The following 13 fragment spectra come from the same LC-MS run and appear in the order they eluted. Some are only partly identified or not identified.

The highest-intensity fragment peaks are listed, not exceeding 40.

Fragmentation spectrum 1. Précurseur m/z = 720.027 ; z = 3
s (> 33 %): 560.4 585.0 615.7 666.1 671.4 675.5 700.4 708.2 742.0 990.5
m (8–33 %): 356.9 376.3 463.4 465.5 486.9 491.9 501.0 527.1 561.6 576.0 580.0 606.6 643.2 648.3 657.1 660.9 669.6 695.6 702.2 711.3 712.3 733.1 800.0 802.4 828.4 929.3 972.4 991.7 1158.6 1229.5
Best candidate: [+229.1629]-PSDSVSSTPAATS[+79.9663]TPSK[+229.1629]
Posterior probability: 0.60
Lower-ranked matches: [+229.1629]-PSDSVSSTPAATST[+79.9663]PSK[+229.1629] - 0.35; [+229.1629]-PSDSVSSTPAAT[+79.9663]STPSK[+229.1629] - 0.05
Fragment assignments (top candidate):
ion	m/z
y1	376.3
y2	463.4
y3	560.4
y5	828.4
y6	929.3
y6(2+)	465.5
y7(2+)	501.0
y9(2+)	585.0
b6	802.4
b8	990.5
b10	1158.6
b10(2+)	580.0
b11	1229.5
b11(2+)	615.7
b12(2+)	666.1
b14(2+)	800.0
y9-H2O(2+)	576.0
b8-H2O	972.4
b8-H2O(2+)	486.9
b11-H2O(2+)	606.6
b13-H3PO4(2+)	700.4
b8 13C	991.7

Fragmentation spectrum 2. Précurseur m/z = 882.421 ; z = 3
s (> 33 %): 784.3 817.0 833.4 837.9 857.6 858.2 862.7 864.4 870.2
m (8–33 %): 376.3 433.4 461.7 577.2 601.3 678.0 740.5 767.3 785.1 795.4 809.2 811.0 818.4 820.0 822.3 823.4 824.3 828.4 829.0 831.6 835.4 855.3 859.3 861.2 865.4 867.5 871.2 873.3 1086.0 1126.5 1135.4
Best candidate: [+229.1629]-LSVSSNDTQESGNSSGPS[+79.9663]PGAK[+229.1629] isolated at M+1
Posterior probability: 0.80
Fragment assignments:
ion	m/z
y1	376.3
y4	601.3
y6(2+)	433.4
y7(2+)	461.7
y12(2+)	678.0
b14(2+)	818.4
b21(2+)	1135.4
y6-H3PO4	767.3
y7-H3PO4	824.3
b21-H3PO4(2+)	1086.0

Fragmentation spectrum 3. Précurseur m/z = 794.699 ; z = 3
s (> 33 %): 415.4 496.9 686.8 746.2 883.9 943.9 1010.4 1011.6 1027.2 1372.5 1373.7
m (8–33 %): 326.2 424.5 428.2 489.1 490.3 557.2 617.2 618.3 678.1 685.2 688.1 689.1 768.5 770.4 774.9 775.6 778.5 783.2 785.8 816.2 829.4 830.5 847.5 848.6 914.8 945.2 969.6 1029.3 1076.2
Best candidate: [+229.1629]-FIQQTYPSGGEEQAQYC[+47.9847]R
Posterior probability: 0.85
Fragment assignments:
ion	m/z
y2	326.2
y3	489.1
y4	617.2
y5	688.1
y6	816.2
y7	945.2
y12	1372.5
y12(2+)	686.8
y13(2+)	768.5
b3	618.3
b5	847.5
b6	1010.4
b14(2+)	883.9
b16(2+)	1029.3
y9-H2O(2+)	557.2
b5-H2O	829.4
b12-H2O(2+)	774.9
y5 13C	689.1
b5-H2O 13C	830.5
b5 13C	848.6
b6 13C	1011.6
y12 13C	1373.7

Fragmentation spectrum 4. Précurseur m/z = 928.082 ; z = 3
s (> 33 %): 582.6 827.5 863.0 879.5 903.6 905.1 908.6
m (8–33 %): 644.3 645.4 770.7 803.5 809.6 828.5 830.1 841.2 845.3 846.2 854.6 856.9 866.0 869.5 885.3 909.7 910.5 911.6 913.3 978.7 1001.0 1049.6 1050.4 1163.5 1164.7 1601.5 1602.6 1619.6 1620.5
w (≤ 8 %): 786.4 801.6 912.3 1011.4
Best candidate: no reliable match

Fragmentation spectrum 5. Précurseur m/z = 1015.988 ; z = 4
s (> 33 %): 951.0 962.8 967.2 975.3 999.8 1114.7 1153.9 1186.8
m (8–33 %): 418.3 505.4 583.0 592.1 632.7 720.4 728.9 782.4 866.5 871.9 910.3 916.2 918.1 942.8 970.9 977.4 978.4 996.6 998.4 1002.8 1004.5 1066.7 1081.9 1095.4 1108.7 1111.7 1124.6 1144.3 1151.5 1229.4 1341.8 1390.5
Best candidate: [+229.1629]-GMPPGLQGQSVSSGSSEIK[+229.1629]S[+79.9663]DDEGDENLQDTK[+229.1629] isolated at M+1
Posterior probability: 0.15
Lower-ranked matches: [+229.1629]-GMPPGLQGQS[+79.9663]VSSGSSEIK[+229.1629]SDDEGDENLQDTK[+229.1629] isolated at M+1 - 0.15; [+229.1629]-GMPPGLQGQSVSSGSS[+79.9663]EIK[+229.1629]SDDEGDENLQDTK[+229.1629] isolated at M+1 - 0.15; [+229.1629]-GMPPGLQGQSVSSGS[+79.9663]SEIK[+229.1629]SDDEGDENLQDTK[+229.1629] isolated at M+1 - 0.15
Fragment assignments (top candidate):
ion	m/z
y3	592.1
y4	720.4
y14(2+)	1066.7
b2	418.3
b6	782.4
b7	910.3
b8	967.2
b9	1095.4
b22(2+)	1341.8
y21(2+) or y22-H3PO4(2+)	1390.5

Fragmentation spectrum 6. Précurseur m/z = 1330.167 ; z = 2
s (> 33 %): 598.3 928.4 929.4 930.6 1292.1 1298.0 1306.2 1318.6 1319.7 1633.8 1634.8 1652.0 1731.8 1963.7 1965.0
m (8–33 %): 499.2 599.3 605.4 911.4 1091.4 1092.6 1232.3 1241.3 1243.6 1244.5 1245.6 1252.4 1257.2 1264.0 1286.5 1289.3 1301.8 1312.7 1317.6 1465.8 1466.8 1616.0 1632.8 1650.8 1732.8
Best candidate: [+229.1629]-TVS[+79.9663]VPSEGQFPEYPPEGATK[+229.1629] isolated at M+1
Posterior probability: 0.55
Lower-ranked matches: [+229.1629]-TVS[+79.9663]VPSEGQ[+0.9840]FPEYPPEGATK[+229.1629] - 0.15; [+229.1629]-TVSVPS[+79.9663]EGQFPEYPPEGATK[+229.1629] isolated at M+1 - 0.10; [+229.1629]-T[+79.9663]VSVPSEGQFPEYPPEGATK[+229.1629] isolated at M+1 - 0.10
Fragment assignments (top candidate):
ion	m/z
y4	605.4
y7	928.4
y8	1091.4
y10	1317.6
b3-H3PO4	499.2
b4-H3PO4	598.3
b10-H3PO4	1243.6
b7-H3PO4 or y7-NH3	911.4
b13-H3PO4 or y13-NH3	1632.8

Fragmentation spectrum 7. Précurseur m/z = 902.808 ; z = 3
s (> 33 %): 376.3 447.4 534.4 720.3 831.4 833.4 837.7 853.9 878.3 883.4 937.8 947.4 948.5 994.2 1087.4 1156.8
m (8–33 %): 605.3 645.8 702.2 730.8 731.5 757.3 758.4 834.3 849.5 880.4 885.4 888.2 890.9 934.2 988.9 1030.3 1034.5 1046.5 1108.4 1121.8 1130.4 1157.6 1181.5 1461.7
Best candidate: [+229.1629]-PTS[+79.9663]APAITQGQVAEGGVLDASAK[+229.1629]
Posterior probability: 0.60
Lower-ranked matches: [+229.1629]-PT[+79.9663]SAPAITQGQVAEGGVLDASAK[+229.1629] - 0.30
Fragment assignments (top candidate):
ion	m/z
y1	376.3
y2	447.4
y3	534.4
y4	605.3
y5	720.3
y6	833.4
y9	1046.5
y16(2+)	880.4
b7	947.4
b12(2+)	730.8
b14(2+)	831.4
b17(2+)	937.8
b18(2+)	994.2
b20(2+)	1087.4
b21(2+)	1130.4
y22-H2O(2+)	1181.5
b7-H3PO4	849.5
b16(2+) or b17-H3PO4(2+)	888.2
b7 13C	948.5

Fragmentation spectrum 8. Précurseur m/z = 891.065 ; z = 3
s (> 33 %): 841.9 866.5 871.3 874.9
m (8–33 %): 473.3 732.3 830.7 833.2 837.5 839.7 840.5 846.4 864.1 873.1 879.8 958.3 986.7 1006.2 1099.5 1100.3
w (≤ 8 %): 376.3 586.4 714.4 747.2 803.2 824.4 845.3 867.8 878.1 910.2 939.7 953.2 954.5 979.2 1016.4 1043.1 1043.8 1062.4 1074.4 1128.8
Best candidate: [+229.1629]-DNDSES[+79.9663]DYMFM[+15.9949]APGAGAIPK[+229.1629] isolated at M+1
Posterior probability: 0.30
Lower-ranked matches: [+229.1629]-DNDS[+79.9663]ESDYMFM[+15.9949]APGAGAIPK[+229.1629] isolated at M+1 - 0.30; [+229.1629]-DNDSESDY[+79.9663]M[+15.9949]FMAPGAGAIPK[+229.1629] isolated at M+1 - 0.15; [+229.1629]-DNDSESDY[+79.9663]MFM[+15.9949]APGAGAIPK[+229.1629] isolated at M+1 - 0.15
Fragment assignments (top candidate):
ion	m/z
y1	376.3
y2	473.3
y3	586.4
y5	714.4
y8	939.7
b11(2+)	830.7
b12(2+)	866.5
b17(2+)	1043.1
b16-H3PO4(2+)	958.3

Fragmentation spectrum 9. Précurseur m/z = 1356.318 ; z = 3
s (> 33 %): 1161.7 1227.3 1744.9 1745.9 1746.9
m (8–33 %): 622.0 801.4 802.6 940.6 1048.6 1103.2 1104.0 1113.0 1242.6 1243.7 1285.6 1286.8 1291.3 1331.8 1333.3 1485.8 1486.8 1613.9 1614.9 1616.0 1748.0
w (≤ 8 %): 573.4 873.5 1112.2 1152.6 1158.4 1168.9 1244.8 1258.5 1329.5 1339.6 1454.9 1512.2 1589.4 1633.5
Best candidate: [+229.1629]-EVDPSTGELQSLQMPESEGPS[+79.9663]SLDPSQ[+0.9840]EGPTGLK[+229.1629] isolated at M+1
Posterior probability: 0.30
Lower-ranked matches: [+229.1629]-EVDPSTGELQSLQMPES[+79.9663]EGPSSLDPSQEGPTGLK[+229.1629] isolated at M+2 - 0.20; [+229.1629]-EVDPSTGELQSLQMPESEGPS[+79.9663]SLDPSQEGPTGLK[+229.1629] isolated at M+2 - 0.20; [+229.1629]-EVDPSTGELQSLQMPESEGPSS[+79.9663]LDPSQEGPTGLK[+229.1629] isolated at M+2 - 0.15
Fragment assignments (top candidate):
ion	m/z
y6	801.4
y10	1243.7
y16(2+)	940.6
y18(2+)	1048.6
y19(2+)	1113.0
y20(2+)	1161.7
y21(2+)	1227.3
y22(2+)	1291.3
y26(2+)	1512.2
b3	573.4
b10	1285.6
b12	1485.8
b13	1613.9
b14	1744.9
b28(2+)	1633.5
y19-H2O(2+)	1104.0
y20-H2O(2+)	1152.6
y10 13C	1244.8
b13 13C	1614.9
b14 13C	1745.9

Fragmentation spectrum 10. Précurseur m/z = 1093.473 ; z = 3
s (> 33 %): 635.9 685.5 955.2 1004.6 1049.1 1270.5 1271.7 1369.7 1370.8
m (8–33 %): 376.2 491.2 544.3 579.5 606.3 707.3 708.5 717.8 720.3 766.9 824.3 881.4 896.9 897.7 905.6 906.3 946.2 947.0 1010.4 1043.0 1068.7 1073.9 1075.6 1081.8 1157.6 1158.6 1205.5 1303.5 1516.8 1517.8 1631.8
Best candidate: [+229.1629]-NSLYSTDFIVFNDNDGS[+79.9663]DDENDDK[+229.1629] isolated at M+1
Posterior probability: 0.80
Lower-ranked matches: [+229.1629]-NSLYSTDFIVFN[+0.9840]DNDGS[+79.9663]DDENDDK[+229.1629] - 0.15
Fragment assignments (top candidate):
ion	m/z
y1	376.2
y2	491.2
y3	606.3
y4	720.3
y9	1303.5
y11(2+)	766.9
y12(2+)	824.3
y13(2+)	881.4
y14(2+)	955.2
y15(2+)	1004.6
b3	544.3
b4	707.3
b7	1010.4
b8(2+)	579.5
b9(2+)	635.9
b10	1369.7
b10(2+)	685.5
b11	1516.8
y9-H3PO4	1205.5
y11-H3PO4(2+)	717.8
y14-H3PO4(2+)	906.3
b8 or b18(2+)	1157.6
b9 or b20-H2O(2+)	1270.5
b4 13C	708.5
b10 13C	1370.8
b11 13C	1517.8

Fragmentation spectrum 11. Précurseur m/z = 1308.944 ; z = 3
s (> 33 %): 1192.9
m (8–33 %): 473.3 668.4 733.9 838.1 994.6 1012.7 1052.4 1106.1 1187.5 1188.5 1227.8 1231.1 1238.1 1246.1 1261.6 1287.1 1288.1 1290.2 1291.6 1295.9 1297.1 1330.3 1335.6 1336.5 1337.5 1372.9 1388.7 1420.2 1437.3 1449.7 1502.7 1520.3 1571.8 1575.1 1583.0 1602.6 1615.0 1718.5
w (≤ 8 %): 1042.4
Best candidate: [+229.1629]-SEGFELYNNSTQNGSPES[+79.9663]PQLPWAEYSEPK[+229.1629] isolated at M+1
Posterior probability: 0.30
Lower-ranked matches: [+229.1629]-SEGFELYNNSTQNGS[+79.9663]PESPQLPWAEYSEPK[+229.1629] isolated at M+1 - 0.15
Fragment assignments (top candidate):
ion	m/z
y2	473.3
y7	1052.4
y9	1335.6
y9(2+)	668.4
y17(2+)	1106.1
b17(2+)	1042.4
b21-H3PO4(2+)	1246.1
y9 13C	1336.5

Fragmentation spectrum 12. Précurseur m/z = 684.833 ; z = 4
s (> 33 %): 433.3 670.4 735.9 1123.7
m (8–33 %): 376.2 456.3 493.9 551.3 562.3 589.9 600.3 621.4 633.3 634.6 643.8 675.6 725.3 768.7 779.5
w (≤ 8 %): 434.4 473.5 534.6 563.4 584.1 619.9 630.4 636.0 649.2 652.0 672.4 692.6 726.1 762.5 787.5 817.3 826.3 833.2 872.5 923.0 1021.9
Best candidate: [+229.1629]-IISENS[+79.9663]MDSAISDATSELEGK[+229.1629] isolated at M+1
Posterior probability: 0.85
Lower-ranked matches: [+229.1629]-IIS[+79.9663]ENSMDSAISDATSELEGK[+229.1629] isolated at M+1 - 0.15
Fragment assignments (top candidate):
ion	m/z
y1	376.2
y2	433.3
y3	562.3
y4	675.6
y9(2+)	589.9
y10(2+)	633.3
y12(2+)	725.3
y14(2+)	826.3
b2	456.3
b4	672.4
b8(2+)	600.3
b9(2+)	643.8
b11(2+)	735.9
b12(2+)	779.5
b14(2+)	872.5
b15(2+)	923.0
y5-NH3	787.5
b7-H3PO4(2+)	493.9
b8-H3PO4(2+)	551.3
b10-H3PO4(2+)	630.4
b10-H2O(2+)	670.4
b17-H2O(2+)	1021.9
y2 13C	434.4
y3 13C	563.4

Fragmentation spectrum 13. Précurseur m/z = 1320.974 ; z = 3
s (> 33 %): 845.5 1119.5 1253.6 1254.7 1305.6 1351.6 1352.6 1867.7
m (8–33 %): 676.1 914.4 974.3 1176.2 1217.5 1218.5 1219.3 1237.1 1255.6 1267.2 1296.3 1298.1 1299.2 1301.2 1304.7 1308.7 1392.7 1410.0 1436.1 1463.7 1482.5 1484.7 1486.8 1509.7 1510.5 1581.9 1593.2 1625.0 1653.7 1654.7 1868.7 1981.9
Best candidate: [+229.1629]-ETINNLDTSSSDFTILQEIEEPS[+79.9663]LEPENEK[+229.1629] isolated at M+1
Posterior probability: 0.90
Fragment assignments:
ion	m/z
y5	845.5
y6	974.3
y9	1351.6
b6	914.4
b9	1217.5
b10	1304.7
b13	1653.7
b18(2+)	1119.5
b19(2+)	1176.2
b21(2+)	1305.6
y9-H3PO4	1253.6
y10-NH3	1463.7
y12-H3PO4	1625.0
b21-H2O(2+)	1296.3
b24-H2O(2+)	1484.7
b25-H3PO4(2+)	1509.7
b9 13C	1218.5
y9 13C	1352.6
b13 13C	1654.7

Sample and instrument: The sample was prepared from Homo sapiens. The study examines how short (3 h) amino acid withdrawal remodels the phosphoproteome of cytosolic and nuclear fractions of HEK293T cells. Fractionated samples from fed and starved cells were combined by TMT labelling, enriched for phosphopeptides and split into high-pH fractions. Recorded for this sample: strain: HEK293T; material: cells; extract: phosphopeptide enrichment (Fe-NTA); fraction: 5. The proteins were cleaved with trypsin. Fragmentation by CID; spectra measured on Orbitrap Fusion Lumos. Low-resolution MS/MS; allow 0.5 m/z on fragment masses.